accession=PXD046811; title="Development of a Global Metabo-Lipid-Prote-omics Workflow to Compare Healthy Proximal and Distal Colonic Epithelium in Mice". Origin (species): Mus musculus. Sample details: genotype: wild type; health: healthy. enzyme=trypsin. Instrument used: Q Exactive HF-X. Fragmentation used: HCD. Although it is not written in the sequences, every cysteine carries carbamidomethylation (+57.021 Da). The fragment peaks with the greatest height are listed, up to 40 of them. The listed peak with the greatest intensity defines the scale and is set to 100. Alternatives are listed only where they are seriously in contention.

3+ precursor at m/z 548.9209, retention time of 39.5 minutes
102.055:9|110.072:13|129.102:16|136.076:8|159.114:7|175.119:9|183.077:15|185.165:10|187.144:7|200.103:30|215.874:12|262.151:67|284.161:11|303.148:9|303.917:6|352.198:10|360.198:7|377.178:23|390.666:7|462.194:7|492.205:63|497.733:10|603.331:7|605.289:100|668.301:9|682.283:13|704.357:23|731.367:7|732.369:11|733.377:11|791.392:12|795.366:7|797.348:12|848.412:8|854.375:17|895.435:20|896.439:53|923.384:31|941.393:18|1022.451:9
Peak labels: [(175.12, "y1"), (262.15, "y2"), (377.18, "y3"), (492.21, "y4"), (605.29, "y5"), (303.15, "y5++"), (704.36, "y6"), (791.39, "y7"), (848.41, "y8"), (352.20, "b3"), (668.30, "b6"), (797.35, "b7"), (941.39, "b9"), (390.67, "b7-NH3++"), (923.38, "b9-H2O"), (462.19, "b9-H2O++"), (1022.45, "b10-H2O"), (187.14, "a2"), (102.06, "immonium E"), (110.07, "immonium H")]
Best hit: TLHSDNEGSVIDDSR (99%)
Formula: C65H105N21O29 | Precursor mass error: +1.3 ppm | Intensity explained: 62% | Bonds covered: 10 of 14 | Protein match: AH receptor-interacting protein (Aip, O08915) | Organism: Mus musculus | Neutral mass: 1643.741 Da